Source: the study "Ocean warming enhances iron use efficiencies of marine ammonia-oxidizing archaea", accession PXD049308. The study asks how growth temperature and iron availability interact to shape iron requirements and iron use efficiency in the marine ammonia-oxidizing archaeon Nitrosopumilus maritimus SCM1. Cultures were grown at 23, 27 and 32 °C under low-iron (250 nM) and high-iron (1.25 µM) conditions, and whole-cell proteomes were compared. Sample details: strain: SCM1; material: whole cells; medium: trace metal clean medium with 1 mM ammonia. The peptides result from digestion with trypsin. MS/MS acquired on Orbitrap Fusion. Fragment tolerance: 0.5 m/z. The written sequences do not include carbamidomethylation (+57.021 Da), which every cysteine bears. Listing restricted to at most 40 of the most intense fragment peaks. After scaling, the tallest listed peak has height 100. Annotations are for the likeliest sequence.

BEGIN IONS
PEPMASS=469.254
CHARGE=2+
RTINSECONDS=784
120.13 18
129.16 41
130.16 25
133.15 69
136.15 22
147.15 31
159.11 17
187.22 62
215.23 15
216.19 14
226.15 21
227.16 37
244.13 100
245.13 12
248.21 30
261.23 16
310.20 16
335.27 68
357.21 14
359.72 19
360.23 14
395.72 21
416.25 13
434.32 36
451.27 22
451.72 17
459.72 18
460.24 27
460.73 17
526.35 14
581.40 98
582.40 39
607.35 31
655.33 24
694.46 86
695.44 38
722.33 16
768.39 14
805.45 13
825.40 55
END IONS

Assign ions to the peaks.
120.13 imm F; 129.16 y(1)-H2O; 147.15 y(1); 226.15 b(2)-H2O; 227.16 b(2)-NH3; 244.13 b(2); 248.21 y(2); 335.27 y(3); 357.21 b(3); 416.25 y(4)-H2O; 434.32 y(4); 460.24 precursor-H2O 2+; 581.40 y(5); 582.40 y(5) 13C; 694.46 y(6); 695.44 y(6) 13C; 805.45 y(7)-NH3

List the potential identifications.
{"DQIFVSTK": "very high, 99%"}